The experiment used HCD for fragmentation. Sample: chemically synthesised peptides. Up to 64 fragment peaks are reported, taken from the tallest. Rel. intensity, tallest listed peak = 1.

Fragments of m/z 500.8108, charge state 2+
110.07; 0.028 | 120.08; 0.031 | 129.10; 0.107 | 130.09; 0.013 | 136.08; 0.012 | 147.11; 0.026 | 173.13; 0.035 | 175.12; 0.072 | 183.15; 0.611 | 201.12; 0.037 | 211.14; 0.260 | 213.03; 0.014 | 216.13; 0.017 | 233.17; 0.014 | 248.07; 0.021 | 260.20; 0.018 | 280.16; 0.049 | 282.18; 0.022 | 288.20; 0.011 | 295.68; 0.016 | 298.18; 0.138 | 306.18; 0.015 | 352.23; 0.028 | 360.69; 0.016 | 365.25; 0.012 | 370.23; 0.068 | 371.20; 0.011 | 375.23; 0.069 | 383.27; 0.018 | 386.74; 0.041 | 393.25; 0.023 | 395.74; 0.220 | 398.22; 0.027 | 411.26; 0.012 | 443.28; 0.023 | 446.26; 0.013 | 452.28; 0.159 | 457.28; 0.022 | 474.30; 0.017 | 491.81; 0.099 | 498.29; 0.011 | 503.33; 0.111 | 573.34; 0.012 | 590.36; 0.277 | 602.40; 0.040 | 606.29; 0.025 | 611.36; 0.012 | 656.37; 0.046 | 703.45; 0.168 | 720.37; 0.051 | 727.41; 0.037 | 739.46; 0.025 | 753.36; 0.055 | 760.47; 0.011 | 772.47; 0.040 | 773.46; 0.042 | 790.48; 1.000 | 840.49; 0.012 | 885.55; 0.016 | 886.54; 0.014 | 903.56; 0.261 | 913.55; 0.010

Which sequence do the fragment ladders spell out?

The precursor sits at m/z 500.8108 with charge 2+, so the neutral mass is 999.607 Da.

Stepping through the y ions from the C-terminus, beginning from water plus a proton (19.018):
y1 175.12: +156.10 = R
y2 288.20: +113.08 = L/I
y3 375.23: +87.03 = S
y4 503.33: +128.10 = K
y5 590.36: +87.03 = S
y6 703.45: +113.09 = L/I
y7 790.48: +87.03 = S
y8 903.56: +113.08 = L/I
Beyond the last y ion, up to the whole peptide (MH+): 97.05 = P

b ladder, read from the N-terminal end, beginning with a proton (1.007):
b2 211.14: +210.13 = a gap that may be L/I + P (this step gives no order)
b3 298.18: +87.04 = S
b4 411.26: +113.08 = L/I
b5 498.29: +87.03 = S

Assigned peptide PLSLSKSIR, theoretical mass 999.608 Da. These steps cannot tell L from I.

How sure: 99%
Explained peaks:
m/z 790.48: y7
m/z 183.15: a2
m/z 590.36: y5
m/z 903.56: y8
m/z 211.14: b2
m/z 395.74: y7^2+
m/z 703.45: y6
m/z 452.28: y8^2+
m/z 298.18: b3
m/z 503.33: y4
m/z 491.81: precursor-H2O^2+
m/z 175.12: y1
m/z 375.23: y3
m/z 280.16: b3-H2O
m/z 773.46: y7-NH3
m/z 386.74: y7-H2O^2+
m/z 772.47: y7-H2O
m/z 201.12: internal LS
m/z 173.13: internal LS-CO
m/z 352.23: y6^2+
m/z 443.28: y8-H2O^2+
m/z 393.25: b4-H2O
m/z 383.27: a4
m/z 216.13: internal SK
m/z 885.55: y8-H2O
m/z 295.68: y5^2+
m/z 886.54: y8-NH3
m/z 411.26: b4
m/z 573.34: y5-NH3
m/z 288.20: y2
m/z 498.29: b5